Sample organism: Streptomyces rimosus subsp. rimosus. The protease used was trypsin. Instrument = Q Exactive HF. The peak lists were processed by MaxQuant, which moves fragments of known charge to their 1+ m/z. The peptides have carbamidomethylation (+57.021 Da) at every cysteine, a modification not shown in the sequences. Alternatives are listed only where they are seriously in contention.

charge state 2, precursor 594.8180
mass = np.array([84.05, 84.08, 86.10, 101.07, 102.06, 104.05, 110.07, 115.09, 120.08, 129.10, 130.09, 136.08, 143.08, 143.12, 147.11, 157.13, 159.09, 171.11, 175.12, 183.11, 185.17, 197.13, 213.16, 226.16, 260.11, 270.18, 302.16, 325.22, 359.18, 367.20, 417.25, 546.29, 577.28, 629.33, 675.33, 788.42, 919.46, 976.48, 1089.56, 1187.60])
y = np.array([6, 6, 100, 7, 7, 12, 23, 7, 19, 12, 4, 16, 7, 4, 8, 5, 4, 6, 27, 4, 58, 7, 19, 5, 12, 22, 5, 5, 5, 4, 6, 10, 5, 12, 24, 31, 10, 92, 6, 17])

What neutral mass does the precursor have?
Result 1187.621 Da; calc: (m/z − 1.00728) × 2.

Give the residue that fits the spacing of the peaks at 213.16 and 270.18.
With a residue mass of 57.02, glycine (G) matches the gap of 57.02.

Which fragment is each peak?
- Imm-E-H2O, 84.05
- Imm-L/I, 86.10
- Imm-E, 102.06
- Imm-M, 104.05
- internal LG-CO, 143.12
- internal LG, 171.11
- y1, 175.12
- a2, 185.17
- b2, 213.16
- b3, 270.18
- internal LGM, 302.16
- y3, 417.25
- y4, 546.29
- y5, 675.33
- y6, 788.42
- y7, 919.46
- y8, 976.48
- y9, 1089.56

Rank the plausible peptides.
1. VLGMIEEIER, 99%

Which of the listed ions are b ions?
b2 and b3.

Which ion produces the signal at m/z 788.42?
The ion observed at m/z 788.42 is y6. It represents the last 6 residues (IEEIER), charge 1+.

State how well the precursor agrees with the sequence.
Error in ppm: -0.5 (calculated m/z 594.8183).

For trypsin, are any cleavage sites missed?
Missed sites: 0.